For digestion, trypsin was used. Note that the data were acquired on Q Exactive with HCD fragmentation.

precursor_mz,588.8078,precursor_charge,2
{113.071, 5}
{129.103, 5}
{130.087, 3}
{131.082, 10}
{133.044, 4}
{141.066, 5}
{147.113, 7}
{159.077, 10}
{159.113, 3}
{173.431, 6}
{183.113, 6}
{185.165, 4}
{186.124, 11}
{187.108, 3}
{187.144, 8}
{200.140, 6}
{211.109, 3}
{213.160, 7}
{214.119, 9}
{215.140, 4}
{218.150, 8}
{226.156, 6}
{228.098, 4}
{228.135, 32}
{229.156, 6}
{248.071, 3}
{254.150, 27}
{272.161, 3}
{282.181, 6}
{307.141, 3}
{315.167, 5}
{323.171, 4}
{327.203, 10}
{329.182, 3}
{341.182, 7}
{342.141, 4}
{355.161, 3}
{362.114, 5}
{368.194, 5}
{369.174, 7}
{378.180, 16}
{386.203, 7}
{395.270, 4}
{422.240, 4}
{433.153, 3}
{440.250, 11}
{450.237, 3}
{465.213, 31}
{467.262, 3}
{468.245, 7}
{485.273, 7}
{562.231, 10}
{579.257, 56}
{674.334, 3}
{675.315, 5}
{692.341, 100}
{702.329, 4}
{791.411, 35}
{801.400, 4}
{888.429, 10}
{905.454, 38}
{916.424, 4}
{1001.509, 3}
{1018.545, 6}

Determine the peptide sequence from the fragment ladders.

The precursor, m/z 588.8078 with charge state 2+, has neutral mass 1175.601 Da.

We read the y series from the C-terminus, starting from water plus a proton (19.018):
y1 147.113: +128.095 = K
y2 218.150: +71.037 = A
y3 378.180: +160.030 = C(+57.02)
y4 465.213: +87.033 = S
y5 579.257: +114.044 = N
y6 692.341: +113.084 = L/I
y7 791.411: +99.070 = V
y8 905.454: +114.043 = N
y9 1018.545: +113.091 = L/I
Last y ion to whole peptide (MH+): 158.06 = a gap consistent with A + S, or G + T

b ladder as read from the N-terminus, with a proton (1.007) as the base:
b2 159.077: +158.070 = a gap consistent with A + S, or G + T
b3 272.161: +113.084 = L/I
b4 386.203: +114.042 = N
b5 485.273: +99.070 = V

Putting the steps together: [158.070 Da]LNVLNSC[Carbamidomethyl]AK. This is not a full sequence. Each L may be isoleucine.

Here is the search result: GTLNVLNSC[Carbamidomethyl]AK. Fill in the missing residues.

GT weighs 158.069, for the gap of 158.070.
The whole peptide comes to 1175.597 Da, against 1175.601 measured.

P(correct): 99%
Peak annotations:
ion	m/z
y1	147.113
y2	218.150
y3	378.180
y4	465.213
y5	579.257
y6	692.341
y7	791.411
y8	905.454
y9	1018.545
b2	159.077
b3	272.161
b4	386.203
b5	485.273
y1-H2O	129.103
y1-NH3	130.087
y2-H2O	200.140
y5-NH3	562.231
y6-H2O	674.334
y6-NH3	675.315
y8-NH3	888.429
y9-NH3	1001.509
b2-H2O	141.066
b3-H2O	254.150
b4-H2O	368.194
b4-NH3	369.174
b5-H2O	467.262
b5-NH3	468.245
a2	131.082
internal VL-CO	185.165
internal NV-CO	186.124
internal TL-CO	187.144
internal VL	213.160
internal NV	214.119
internal TL	215.140
internal LN	228.135
internal SC[Carbamidomethyl]	248.071
internal LNS	315.167
internal LNV	327.203
internal TLN	329.182
internal NSC[Carbamidomethyl]	362.114
internal NSC[Carbamidomethyl]A	433.153
immonium C(cam)	133.044